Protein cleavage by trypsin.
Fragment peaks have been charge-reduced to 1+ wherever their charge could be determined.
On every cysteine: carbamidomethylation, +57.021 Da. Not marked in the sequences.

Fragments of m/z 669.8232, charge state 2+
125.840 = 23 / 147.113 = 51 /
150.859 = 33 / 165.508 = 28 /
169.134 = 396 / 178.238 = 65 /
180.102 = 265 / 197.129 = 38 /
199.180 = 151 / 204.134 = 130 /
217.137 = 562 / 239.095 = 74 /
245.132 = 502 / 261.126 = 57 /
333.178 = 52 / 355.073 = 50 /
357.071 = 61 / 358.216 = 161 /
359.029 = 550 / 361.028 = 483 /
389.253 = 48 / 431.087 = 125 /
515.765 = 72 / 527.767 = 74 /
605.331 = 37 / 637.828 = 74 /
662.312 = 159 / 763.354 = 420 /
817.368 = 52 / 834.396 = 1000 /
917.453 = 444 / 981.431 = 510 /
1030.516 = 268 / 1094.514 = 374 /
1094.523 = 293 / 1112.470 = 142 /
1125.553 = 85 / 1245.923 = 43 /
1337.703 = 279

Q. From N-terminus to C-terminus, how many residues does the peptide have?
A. A total of 12 residues.

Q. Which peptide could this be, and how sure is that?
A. LMLM(+15.99)ATNSQEGK
Est. probability: 99%

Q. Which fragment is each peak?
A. y1+ (147.113); y2+ (204.134); a2+ (217.137); b2+ (245.132); int LM(+15.99) (261.126); y3+ (333.178); b3+ (358.216); p-CH4SO++ (637.828); y6+ (662.312); y7+ (763.354); y8-NH3+ (817.368); y8+ (834.396); y9+ (981.431); y10-CH4SO+ (1030.516); y10+ (1094.514)

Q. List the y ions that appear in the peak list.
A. y1, y2, y3, y6, y7, y8, y9 and y10.

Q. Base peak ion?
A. The peak at m/z 834.396 belongs to y8+, i.e. the last 8 residues (ATNSQEGK), charge 1+.

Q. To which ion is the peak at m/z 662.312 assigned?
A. The signal at m/z 662.312 corresponds to y6+, namely the last 6 residues (NSQEGK), charge 1+.

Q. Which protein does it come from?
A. NADPH--cytochrome P450 reductase (LOC118266656, A0A9R0EID6, Spodoptera frugiperda), residues 415 to 426; number of other genes with the same peptide: 2.